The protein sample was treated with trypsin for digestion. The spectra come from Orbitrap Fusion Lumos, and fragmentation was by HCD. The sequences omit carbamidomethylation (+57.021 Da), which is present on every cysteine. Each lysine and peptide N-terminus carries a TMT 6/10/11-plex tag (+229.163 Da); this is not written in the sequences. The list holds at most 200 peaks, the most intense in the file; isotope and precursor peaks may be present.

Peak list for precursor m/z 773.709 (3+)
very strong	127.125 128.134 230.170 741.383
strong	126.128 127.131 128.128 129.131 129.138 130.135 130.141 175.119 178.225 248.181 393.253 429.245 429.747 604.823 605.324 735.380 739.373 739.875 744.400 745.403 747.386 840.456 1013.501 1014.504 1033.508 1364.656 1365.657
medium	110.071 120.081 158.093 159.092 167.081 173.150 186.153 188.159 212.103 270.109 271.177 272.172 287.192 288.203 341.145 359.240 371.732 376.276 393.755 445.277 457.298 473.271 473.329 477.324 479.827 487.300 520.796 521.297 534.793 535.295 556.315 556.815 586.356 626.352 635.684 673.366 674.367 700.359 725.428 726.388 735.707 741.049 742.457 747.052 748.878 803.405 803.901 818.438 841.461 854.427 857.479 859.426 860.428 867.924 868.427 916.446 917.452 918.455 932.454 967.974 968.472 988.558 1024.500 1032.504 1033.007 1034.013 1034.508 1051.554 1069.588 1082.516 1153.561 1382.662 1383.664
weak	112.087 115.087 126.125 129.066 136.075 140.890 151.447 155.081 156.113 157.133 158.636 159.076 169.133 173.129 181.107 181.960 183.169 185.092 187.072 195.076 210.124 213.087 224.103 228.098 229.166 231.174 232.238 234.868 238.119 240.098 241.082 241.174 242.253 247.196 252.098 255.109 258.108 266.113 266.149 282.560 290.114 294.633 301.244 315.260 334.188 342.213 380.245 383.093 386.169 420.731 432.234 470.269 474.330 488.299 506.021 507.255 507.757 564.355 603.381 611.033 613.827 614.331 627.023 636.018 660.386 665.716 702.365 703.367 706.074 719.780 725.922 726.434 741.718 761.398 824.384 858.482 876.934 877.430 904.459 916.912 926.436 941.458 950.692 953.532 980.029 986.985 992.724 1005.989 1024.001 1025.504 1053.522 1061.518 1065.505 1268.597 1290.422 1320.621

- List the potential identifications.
  GWLRDPNAS[+79.9663]PGDAGEQAIR (99%)

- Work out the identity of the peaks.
  112.087: immonium R-NH3
126.125: tag reporter
126.128: tag reporter
127.125: tag reporter
127.131: tag reporter
128.128: tag reporter
128.134: tag reporter
129.066: internal-AG
129.131: tag reporter
129.138: tag reporter
130.135: tag reporter
130.141: tag reporter
155.081: internal-PG
158.093: y1-NH3
159.076: internal-DA-CO
159.092: immonium W
175.119: y1
185.092: internal-DP-CO
187.072: internal-DA
212.103: internal-PN
213.087: internal-DP
230.170: whole tag
231.174: whole tag isotope
240.098: internal-EQ-H2O
258.108: internal-EQ
270.109: internal-PGD
271.177: y2-NH3
287.192: b1
288.203: y2
341.145: internal-PGDA
342.213: y3-NH3
359.240: y3
371.732: b4++
386.169: internal-AGEQ
420.731: b5-NH3++
429.245: b5++
429.747: b5++ isotope
445.277: a2
470.269: y4-NH3
473.271: b2
487.300: y4
488.299: y4 isotope
507.255: y10++
507.757: y10++ isotope
534.793: b7++
535.295: b7++ isotope
586.356: b3
604.823: b9-H3PO4++
605.324: b9-H3PO4++ isotope
673.366: y6
674.367: y6 isotope
725.428: b4-NH3
726.388: y7-H2O
726.434: b4-NH3 isotope
739.373: b12-H3PO4++
739.875: b12-H3PO4++ isotope
741.049: precursor-H3PO4+++
742.457: b4
744.400: y7
745.403: y7 isotope
803.405: b14-H3PO4++
803.901: b14-H3PO4++ isotope
840.456: b5-NH3
841.461: b5-NH3 isotope
857.479: b5
858.482: b5 isotope
859.426: y8
860.428: y8 isotope
867.924: b15-H3PO4++
868.427: b15-H3PO4++ isotope
916.446: y9
916.912: b15++
917.452: y9 isotope
918.455: y9 2nd isotope
967.974: y18-H3PO4++
968.472: y18-H3PO4++ isotope
1013.501: y10
1014.504: y10 isotope
1051.554: b7-NH3
1082.516: y11-H3PO4
1153.561: y12-H3PO4
1364.656: y14-H3PO4
1365.657: y14-H3PO4 isotope

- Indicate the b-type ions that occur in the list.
  b1, b2, b3, b4, b5, b7 and b15.

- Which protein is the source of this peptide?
  Vinculin (Vcl, Q64727), residues 282 to 300.